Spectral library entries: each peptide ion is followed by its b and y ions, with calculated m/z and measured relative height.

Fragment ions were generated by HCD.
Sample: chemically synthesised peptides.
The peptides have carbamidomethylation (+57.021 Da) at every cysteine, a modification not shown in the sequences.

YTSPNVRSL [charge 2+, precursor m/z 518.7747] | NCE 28
(219.134;1) <y2>
(265.118;22) <b2>
(343.203;34) <y6^2>
(352.150;1) <b3>
(375.235;6) <y3>
(386.719;28) <y7^2>
(474.303;7) <y4>
(588.346;12) <y5>
(685.399;75) <y6>
(772.431;100) <y7>
(873.479;25) <y8>

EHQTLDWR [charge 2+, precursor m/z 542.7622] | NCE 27
(175.119;4) <y1>
(267.109;40) <b2>
(361.198;100) <y2>
(395.167;14) <b3>
(476.225;9) <y3>
(478.241;16) <y7^2>
(496.215;2) <b4>
(589.309;9) <y4>
(609.299;1) <b5>
(690.357;29) <y5>
(724.326;15) <b6>
(818.416;43) <y6>

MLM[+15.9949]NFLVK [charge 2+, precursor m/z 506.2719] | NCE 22
(147.113;20) <y1>
(245.132;38) <b2>
(246.181;11) <y2>
(359.265;4) <y3>
(384.210;5) <y6^2>
(392.167;6) <b3>
(440.752;36) <y7^2>
(620.377;18) <y5>
(653.279;4) <b5>
(766.363;6) <b6>
(767.412;100) <y6>
(865.431;7) <b7>
(880.496;35) <y7>